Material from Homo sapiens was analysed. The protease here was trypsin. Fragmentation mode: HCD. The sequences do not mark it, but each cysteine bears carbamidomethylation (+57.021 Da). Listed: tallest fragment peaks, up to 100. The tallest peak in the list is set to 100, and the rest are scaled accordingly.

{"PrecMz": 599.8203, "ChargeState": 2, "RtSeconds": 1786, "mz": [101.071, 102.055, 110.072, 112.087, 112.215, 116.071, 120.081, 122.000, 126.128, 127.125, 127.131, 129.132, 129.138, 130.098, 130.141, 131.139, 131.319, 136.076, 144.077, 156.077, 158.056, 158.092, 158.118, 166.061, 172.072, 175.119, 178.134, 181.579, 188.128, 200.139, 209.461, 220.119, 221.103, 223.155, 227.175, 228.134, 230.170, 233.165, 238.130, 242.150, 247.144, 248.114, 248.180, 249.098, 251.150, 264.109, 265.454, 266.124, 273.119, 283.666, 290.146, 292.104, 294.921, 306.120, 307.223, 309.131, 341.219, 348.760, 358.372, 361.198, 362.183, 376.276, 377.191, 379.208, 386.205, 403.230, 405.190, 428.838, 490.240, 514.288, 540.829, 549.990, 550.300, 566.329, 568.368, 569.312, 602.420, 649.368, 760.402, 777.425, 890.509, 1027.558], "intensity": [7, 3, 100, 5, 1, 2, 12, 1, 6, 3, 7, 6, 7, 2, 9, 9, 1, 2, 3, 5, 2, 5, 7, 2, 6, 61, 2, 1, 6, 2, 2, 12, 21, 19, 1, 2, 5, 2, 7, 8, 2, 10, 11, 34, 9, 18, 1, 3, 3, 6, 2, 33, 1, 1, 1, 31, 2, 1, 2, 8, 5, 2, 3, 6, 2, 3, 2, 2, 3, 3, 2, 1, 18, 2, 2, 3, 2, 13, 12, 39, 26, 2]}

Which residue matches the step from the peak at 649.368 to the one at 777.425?
The peaks are 128.057 apart, matching glutamine (Q) with residue mass 128.059.

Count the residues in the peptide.
9 amino acid residues.

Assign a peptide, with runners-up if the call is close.
[+43.0058]-QHIQVFIDR (0.99)

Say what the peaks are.
* 101.071 = imm(Q)
* 110.072 = imm(H)
* 112.087 = imm(R-NH3)
* 120.081 = imm(F)
* 144.077 = a1
* 158.092 = y1-NH3
* 172.072 = b1
* 175.119 = y1
* 200.139 = int(QV-CO)
* 223.155 = int(HI-CO)
* 228.134 = int(QV)
* 242.150 = int(IQ)
* 247.144 = int(VF)
* 251.150 = int(HI)
* 273.119 = y2-NH3
* 290.146 = y2
* 292.104 = b2-NH3
* 309.131 = b2
* 341.219 = int(IQV)
* 379.208 = int(HIQ)
* 386.205 = y3-NH3
* 403.230 = y3
* 405.190 = b3-NH3
* 514.288 = y8(2+)
* 550.300 = y4
* 649.368 = y5
* 760.402 = y6-NH3
* 777.425 = y6
* 890.509 = y7

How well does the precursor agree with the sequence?
The calculated value is m/z 599.8200, and the resulting error is +0.5 ppm.

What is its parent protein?
ATP-binding cassette sub-family F member 3 (ABCF3, Q9NUQ8), residues 435 to 443.